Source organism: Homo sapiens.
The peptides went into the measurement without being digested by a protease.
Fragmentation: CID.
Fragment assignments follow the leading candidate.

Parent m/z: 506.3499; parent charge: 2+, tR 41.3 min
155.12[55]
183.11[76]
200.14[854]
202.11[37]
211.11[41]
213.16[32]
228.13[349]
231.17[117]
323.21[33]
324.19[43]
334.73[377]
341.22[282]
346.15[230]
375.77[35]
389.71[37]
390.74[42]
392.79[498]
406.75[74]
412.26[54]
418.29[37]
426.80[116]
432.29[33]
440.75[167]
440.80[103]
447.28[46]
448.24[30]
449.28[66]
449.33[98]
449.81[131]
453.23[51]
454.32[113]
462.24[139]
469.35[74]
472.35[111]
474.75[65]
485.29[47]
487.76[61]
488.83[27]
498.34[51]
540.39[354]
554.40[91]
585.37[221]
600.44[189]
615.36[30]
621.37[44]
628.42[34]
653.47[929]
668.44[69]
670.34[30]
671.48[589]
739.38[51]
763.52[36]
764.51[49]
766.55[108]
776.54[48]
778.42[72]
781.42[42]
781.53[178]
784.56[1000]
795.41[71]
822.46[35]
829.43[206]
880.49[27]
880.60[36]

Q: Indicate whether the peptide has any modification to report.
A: Negative.

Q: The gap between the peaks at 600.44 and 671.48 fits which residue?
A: The spacing of 71.04 matches alanine (A), whose residue mass is 71.04.

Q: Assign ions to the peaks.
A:
* 231.17 = y2 +VL
* 472.35 = y4 +KI
* 600.44 = y5 +K
* 671.48 = y6 +A
* 784.56 = y7 +I
* 392.79 = y7^2+
* 449.33 = y8^2+ +I
* 228.13 = b2 +NI
* 341.22 = b3 +I
* 412.26 = b4 +A
* 668.44 = b6 +KK
* 334.73 = b6^2+
* 781.53 = b7 +I
* 880.60 = b8 +V
* 440.80 = b8^2+
* 213.16 = y2-H2O
* 211.11 = b2-NH3
* 323.21 = b3-H2O
* 324.19 = b3-NH3
* 763.52 = b7-H2O
* 764.51 = b7-NH3
* 432.29 = b8-NH3^2+
* 200.14 = a2
* 469.35 = internal KKIV

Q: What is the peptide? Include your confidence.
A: {"NIIAKKIVL": 0.99}

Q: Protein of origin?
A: Ornithine decarboxylase (ODC1, P11926), residues 289 to 297.

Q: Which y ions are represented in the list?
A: y2, y4, y5, y6, y7 and y8.

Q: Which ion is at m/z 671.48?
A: The peak at m/z 671.48 is the ion y6, which here means the last 6 residues (AKKIVL), charge 1+.

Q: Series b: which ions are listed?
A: b2, b3, b4, b6, b7 and b8.